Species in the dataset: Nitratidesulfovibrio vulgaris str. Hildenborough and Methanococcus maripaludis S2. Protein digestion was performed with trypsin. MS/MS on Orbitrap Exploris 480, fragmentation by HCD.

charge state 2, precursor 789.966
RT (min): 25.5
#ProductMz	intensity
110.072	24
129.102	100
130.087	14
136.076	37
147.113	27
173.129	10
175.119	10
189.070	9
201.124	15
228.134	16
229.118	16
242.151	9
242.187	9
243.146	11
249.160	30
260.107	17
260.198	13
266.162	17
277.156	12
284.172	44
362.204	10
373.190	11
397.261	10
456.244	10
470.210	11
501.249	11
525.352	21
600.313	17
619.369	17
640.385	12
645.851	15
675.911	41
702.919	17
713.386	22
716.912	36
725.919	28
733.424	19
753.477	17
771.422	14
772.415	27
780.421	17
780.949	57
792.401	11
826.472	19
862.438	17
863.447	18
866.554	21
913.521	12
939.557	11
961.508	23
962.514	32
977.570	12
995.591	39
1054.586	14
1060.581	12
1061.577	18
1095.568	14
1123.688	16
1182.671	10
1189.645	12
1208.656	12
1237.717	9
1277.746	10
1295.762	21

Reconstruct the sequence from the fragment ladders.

The 2+ precursor ion, m/z 789.966, has neutral mass 1577.917 Da.

Start at 19.018 (water plus a proton) and follow the y series from the C-terminus:
y1 147.113: +128.095 = K
y2 284.172: +137.059 = H
y3 397.261: +113.089 = L/I
y4 525.352: +128.091 = K
y5 640.385: +115.033 = D
y6 753.477: +113.092 = L/I
y7 866.554: +113.077 = L/I
y8 995.591: +129.037 = E
y9 1123.688: +128.097 = K
y10 1237.717: +114.029 = N
MH+ exceeds the last y ion by 341.21, corresponding to an open gap

Reading from the N-terminal end, the b series starts at a proton (1.007):
b2 229.118: +228.111 = possibly D + L/I, or E + V, or M + P (order not shown)
b4 456.244: +227.126 = possibly A + R, or L/I + N, or Q + V (order not shown)
b6 713.386: +257.142 = possibly E + K, or R + T (order not shown)
b7 826.472: +113.086 = L/I
b8 939.557: +113.085 = L/I
b9 1054.586: +115.029 = D
b10 1182.671: +128.085 = K
b11 1295.762: +113.091 = L/I
Last b -> MH+ - H2O (whole peptide): 265.15 = possibly H + K (order not shown)

From b 229.118, y 1237.717 and the neutral mass: 113.10 = L/I

Sequence with mass gaps: {228.111}LNKELLDKLHK. L = Leu or Ile.

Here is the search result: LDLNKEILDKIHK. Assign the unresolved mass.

The gap of 228.111 is LD, calculated 228.111.
Peptide mass: 1577.914 Da (calculated).

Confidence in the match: 0.99
Fragment annotation:
110.072 → imm. H
129.102 → y1-H2O
130.087 → y1-NH3
147.113 → y1
201.124 → a2
228.134 → LN internal
229.118 → b2
242.187 → KI internal
243.146 → NK internal
266.162 → y2-H2O
284.172 → y2
397.261 → y3
456.244 → b4
525.352 → y4
619.369 → y10^2+
640.385 → y5
675.911 → y11^2+
713.386 → b6
716.912 → b12^2+
733.424 → y12^2+
753.477 → y6
780.949 → parent-H2O^2+
826.472 → b7
866.554 → y7
939.557 → b8
977.570 → y8-H2O
995.591 → y8
1054.586 → b9
1123.688 → y9
1182.671 → b10
1237.717 → y10
1277.746 → b11-H2O
1295.762 → b11